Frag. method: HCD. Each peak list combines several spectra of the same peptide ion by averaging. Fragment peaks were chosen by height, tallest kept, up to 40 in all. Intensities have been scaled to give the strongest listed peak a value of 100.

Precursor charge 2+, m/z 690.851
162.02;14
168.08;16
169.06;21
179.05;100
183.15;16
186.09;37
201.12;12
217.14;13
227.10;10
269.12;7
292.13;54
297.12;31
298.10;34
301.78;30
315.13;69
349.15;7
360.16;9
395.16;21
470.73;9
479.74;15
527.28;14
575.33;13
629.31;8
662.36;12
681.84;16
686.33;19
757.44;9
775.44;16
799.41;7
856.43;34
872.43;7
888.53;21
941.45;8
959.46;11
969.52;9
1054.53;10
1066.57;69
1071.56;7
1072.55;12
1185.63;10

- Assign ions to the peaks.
  b2-H2O = 168.08 | b2-NH3 = 169.06 | y1 = 179.05 | b2 = 186.09 | internal SI = 201.12 | internal EP = 227.10 | y2 = 292.13 | b3-H2O = 297.12 | b3-NH3 = 298.10 | b3 = 315.13 | b4-NH3 = 395.16 | b10-H2O^2+ = 479.74 | internal PLGLGH = 575.33 | y5 = 629.31 | prec-H2O^2+ = 681.84 | y6 = 686.33 | y7 = 799.41 | y8 = 856.43 | b9-NH3 = 872.43 | b10-NH3 = 959.46 | y9 = 969.52 | y10 = 1066.57 | b11-H2O = 1071.56 | b11-NH3 = 1072.55 | b12-NH3 = 1185.63

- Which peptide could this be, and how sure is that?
  1) QGEPLGLGHSILC[Carbamidomethyl] (prob. 99%)

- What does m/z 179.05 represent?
  The signal at m/z 179.05 is annotated y1: the last residue (C), charge 1+.

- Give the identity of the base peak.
  m/z 179.05 is due to y1, that is, the last residue (C), charge 1+.

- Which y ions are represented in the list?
  y1, y2, y5, y6, y7, y8, y9 and y10.